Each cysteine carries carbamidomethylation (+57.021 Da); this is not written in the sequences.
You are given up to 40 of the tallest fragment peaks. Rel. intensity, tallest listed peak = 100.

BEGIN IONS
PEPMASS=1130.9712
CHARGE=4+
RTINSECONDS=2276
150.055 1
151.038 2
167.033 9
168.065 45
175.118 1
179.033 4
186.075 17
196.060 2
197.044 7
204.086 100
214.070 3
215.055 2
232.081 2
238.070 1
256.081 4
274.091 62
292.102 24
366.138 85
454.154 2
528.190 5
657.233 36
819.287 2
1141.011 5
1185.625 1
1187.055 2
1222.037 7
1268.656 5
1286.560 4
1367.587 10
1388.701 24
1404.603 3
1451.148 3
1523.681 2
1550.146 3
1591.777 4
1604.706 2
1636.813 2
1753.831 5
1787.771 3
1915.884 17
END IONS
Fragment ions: no assignments
Peptide candidates: not identified
Precursor neutral mass: 4519.856 Da

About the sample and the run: Protease for the digest: trypsin. Fragment ions were generated by HCD.